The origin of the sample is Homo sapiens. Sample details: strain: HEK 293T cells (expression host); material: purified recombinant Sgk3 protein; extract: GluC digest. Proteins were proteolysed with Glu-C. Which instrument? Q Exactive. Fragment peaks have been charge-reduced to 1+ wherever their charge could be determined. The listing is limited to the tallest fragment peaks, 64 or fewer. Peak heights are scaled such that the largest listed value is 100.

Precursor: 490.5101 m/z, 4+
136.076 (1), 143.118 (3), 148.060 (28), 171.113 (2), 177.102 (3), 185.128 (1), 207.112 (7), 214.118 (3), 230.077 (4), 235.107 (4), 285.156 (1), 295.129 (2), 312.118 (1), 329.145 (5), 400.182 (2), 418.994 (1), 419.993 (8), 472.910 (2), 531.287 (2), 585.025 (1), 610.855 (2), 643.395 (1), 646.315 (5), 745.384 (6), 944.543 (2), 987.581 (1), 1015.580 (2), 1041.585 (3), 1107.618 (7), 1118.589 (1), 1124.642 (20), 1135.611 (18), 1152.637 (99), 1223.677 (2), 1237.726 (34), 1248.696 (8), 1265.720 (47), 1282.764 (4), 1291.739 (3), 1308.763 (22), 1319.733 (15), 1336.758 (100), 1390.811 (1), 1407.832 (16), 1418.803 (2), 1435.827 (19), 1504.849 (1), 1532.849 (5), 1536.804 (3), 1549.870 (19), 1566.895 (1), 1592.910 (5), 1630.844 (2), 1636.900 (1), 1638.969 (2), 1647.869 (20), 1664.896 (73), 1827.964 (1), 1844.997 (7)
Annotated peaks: 148.060 -> y1; 295.129 -> y2; 944.543 -> b8; 1015.580 -> b9; 1152.637 -> b10; 1265.720 -> b11; 1336.758 -> b12; 1435.827 -> b13; 1549.870 -> b14; 1664.896 -> b15; 1135.611 -> b10-NH3; 1248.696 -> b11-NH3; 1319.733 -> b12-NH3; 1418.803 -> b13-NH3; 1532.849 -> b14-NH3; 1647.869 -> b15-NH3; 987.581 -> a9; 1124.642 -> a10; 1237.726 -> a11; 1308.763 -> a12; 1407.832 -> a13; 1636.900 -> a15; 143.118 -> GL-CO internal; 171.113 -> GL internal; 185.128 -> LA internal; 214.118 -> VN internal; 230.077 -> ND internal; 285.156 -> AVN internal; 329.145 -> VND internal; 400.182 -> AVND internal
Top candidate: KGLFRRGEAHLAVNDFE (almost certain, 99%)
Mods: none
Monoisotopic mass: 1958.0122 Da
Backbone bonds with an ion: 9 of 16
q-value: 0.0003
Protein match: Peptidyl-prolyl cis-trans isomerase FKBP4 (FKBP4, Q02790)
Observed mass: 1958.011 Da
Residues whose order the peaks leave open: K1-E8